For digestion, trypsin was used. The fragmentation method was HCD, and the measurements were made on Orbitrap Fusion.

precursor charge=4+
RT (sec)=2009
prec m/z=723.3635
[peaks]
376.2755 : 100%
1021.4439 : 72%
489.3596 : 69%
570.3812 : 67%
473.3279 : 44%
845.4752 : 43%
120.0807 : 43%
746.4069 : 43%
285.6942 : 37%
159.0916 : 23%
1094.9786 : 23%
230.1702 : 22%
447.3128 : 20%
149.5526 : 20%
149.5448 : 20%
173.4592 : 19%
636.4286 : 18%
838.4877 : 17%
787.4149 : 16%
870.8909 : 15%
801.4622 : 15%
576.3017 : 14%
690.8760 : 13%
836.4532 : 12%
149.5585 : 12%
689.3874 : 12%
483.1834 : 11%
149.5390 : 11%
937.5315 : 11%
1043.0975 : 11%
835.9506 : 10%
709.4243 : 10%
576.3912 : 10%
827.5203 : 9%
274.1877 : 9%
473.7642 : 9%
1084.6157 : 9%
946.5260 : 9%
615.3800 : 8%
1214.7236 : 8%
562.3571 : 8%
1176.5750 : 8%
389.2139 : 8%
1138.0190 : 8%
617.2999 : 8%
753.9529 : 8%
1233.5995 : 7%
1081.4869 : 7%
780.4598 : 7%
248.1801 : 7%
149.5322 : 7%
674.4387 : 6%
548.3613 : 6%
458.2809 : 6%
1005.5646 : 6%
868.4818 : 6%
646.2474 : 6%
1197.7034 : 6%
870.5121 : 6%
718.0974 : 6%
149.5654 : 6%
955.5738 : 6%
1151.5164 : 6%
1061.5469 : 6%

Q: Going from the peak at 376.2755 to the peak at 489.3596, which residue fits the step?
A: The spacing comes out at 113.0841. That corresponds to leucine or isoleucine (L/I), residue mass 113.0841.

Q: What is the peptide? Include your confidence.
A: [+229.1629]-VSC[+57.0215]LGVTDDGM[+15.9949]AVATGSWDSFLK[+229.1629]
Assignment confidence: 0.99

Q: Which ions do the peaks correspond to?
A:
120.0807: immonium F
159.0916: immonium W
230.1702: intact tag
376.2755: y1
489.3596: y2
576.3017: b3
636.4286: y3
689.3874: b4
746.4069: b5
838.4877: y5
845.4752: b6
946.5260: b7
1061.5469: b8
1176.5750: b9
1233.5995: b10

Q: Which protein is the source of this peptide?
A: Guanine nucleotide-binding protein G(I)/G(S)/G(T) subunit beta-2 (GNB2, P62879), residues 315 to 337 (shared; other genes: 1).

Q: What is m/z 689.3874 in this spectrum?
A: m/z 689.3874 is labelled b4, which refers to the first 4 residues (VSCL), charge 1+.

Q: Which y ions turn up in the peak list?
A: y1, y2, y3 and y5.